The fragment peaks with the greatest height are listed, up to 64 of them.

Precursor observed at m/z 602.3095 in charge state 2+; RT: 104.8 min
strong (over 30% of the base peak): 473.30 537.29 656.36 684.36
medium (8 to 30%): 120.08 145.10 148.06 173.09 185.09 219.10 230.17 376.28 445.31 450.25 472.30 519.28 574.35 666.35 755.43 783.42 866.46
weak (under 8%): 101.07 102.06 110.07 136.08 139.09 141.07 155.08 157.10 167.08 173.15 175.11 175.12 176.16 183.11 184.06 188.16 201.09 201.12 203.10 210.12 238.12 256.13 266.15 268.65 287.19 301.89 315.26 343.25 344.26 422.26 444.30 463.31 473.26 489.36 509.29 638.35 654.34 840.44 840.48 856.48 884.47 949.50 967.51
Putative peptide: [+229.1629]-GYSFVTTAE (confidence 99%)
Precursor error: +1.9 ppm | Share of listed intensity explained: 74% | Cleavages seen: 8 of 8 | Order taken from the database: none
Explained peaks: 148.06 is y1, 219.10 is y2, 287.19 is b1, 450.25 is b2, 537.29 is b3, 684.36 is b4, 783.42 is b5, 884.47 is b6, 201.09 is y2-H2O, 519.28 is b3-H2O, 666.35 is b4-H2O, 866.46 is b6-H2O, 967.51 is b7-H2O, 422.26 is a2, 509.29 is a3, 656.36 is a4, 755.43 is a5, 856.48 is a6, 145.10 is int(TA-CO), 155.08 is int(TA-H2O), 173.09 is int(TA), 175.11 is int(TT-CO), 183.11 is int(VT-H2O), 185.09 is int(TT-H2O), 201.12 is int(VT), 203.10 is int(TT), 102.06 is imm E, 120.08 is imm F, 136.08 is imm Y, 230.17 is intact tag

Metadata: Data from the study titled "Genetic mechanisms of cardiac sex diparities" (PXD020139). Species of origin: Mus musculus. Experimental condition: material: heart; mixed conditions: sexes and strains or genotypes in one TMT set; fraction: 3. The digestion used trypsin. Measured on Q Exactive HF (HCD).